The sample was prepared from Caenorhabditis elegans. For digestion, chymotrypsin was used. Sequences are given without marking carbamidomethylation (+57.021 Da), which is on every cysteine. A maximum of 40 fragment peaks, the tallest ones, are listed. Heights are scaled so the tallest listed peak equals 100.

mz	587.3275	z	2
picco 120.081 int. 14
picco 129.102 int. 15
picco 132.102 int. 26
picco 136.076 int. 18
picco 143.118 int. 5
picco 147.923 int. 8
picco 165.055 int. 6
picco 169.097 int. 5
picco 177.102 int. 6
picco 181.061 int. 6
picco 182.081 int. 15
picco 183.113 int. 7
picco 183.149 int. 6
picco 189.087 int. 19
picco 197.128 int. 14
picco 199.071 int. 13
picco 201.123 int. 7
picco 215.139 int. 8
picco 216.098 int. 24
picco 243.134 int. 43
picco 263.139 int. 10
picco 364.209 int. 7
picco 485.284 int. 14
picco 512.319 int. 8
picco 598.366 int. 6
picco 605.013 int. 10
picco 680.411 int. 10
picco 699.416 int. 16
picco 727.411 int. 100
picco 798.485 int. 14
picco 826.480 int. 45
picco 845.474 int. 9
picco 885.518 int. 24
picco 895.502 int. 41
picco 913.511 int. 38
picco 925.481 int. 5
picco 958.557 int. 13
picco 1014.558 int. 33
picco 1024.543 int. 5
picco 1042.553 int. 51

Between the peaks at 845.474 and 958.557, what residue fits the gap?
The gap equals 113.083 and corresponds to leucine or isoleucine (L/I), which has a residue mass of 113.084.

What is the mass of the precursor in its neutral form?
M = (m/z − 1.00728) × 2 = 1172.640 Da.

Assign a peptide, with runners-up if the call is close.
SQIRLEVSEL
Probability: 99%

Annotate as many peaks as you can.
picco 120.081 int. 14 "?"
picco 129.102 int. 15 "?"
picco 132.102 int. 26 "y1"
picco 136.076 int. 18 "?"
picco 143.118 int. 5 "?"
picco 147.923 int. 8 "?"
picco 165.055 int. 6 "?"
picco 169.097 int. 5 "?"
picco 177.102 int. 6 "?"
picco 181.061 int. 6 "?"
picco 182.081 int. 15 "?"
picco 183.113 int. 7 "?"
picco 183.149 int. 6 "?"
picco 189.087 int. 19 "?"
picco 197.128 int. 14 "?"
picco 199.071 int. 13 "b2-NH3"
picco 201.123 int. 7 "?"
picco 215.139 int. 8 "?"
picco 216.098 int. 24 "b2"
picco 243.134 int. 43 "y2-H2O"
picco 263.139 int. 10 "?"
picco 364.209 int. 7 "b6++"
picco 485.284 int. 14 "b4"
picco 512.319 int. 8 "int IRLE"
picco 598.366 int. 6 "b5"
picco 605.013 int. 10 "?"
picco 680.411 int. 10 "?"
picco 699.416 int. 16 "a6"
picco 727.411 int. 100 "b6"
picco 798.485 int. 14 "a7"
picco 826.480 int. 45 "b7"
picco 845.474 int. 9 "y7"
picco 885.518 int. 24 "a8"
picco 895.502 int. 41 "b8-H2O"
picco 913.511 int. 38 "b8"
picco 925.481 int. 5 "?"
picco 958.557 int. 13 "y8"
picco 1014.558 int. 33 "a9"
picco 1024.543 int. 5 "b9-H2O"
picco 1042.553 int. 51 "b9"

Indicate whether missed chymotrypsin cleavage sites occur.
The enzyme failed to cut after L5, giving a count of 1.

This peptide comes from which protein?
Glycine--tRNA ligase (gars-1, Q10039), residues 703 to 712.

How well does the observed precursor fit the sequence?
Error +0.3 ppm vs. calculated m/z 587.3273.

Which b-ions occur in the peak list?
b2, b4, b5, b6, b7, b8 and b9.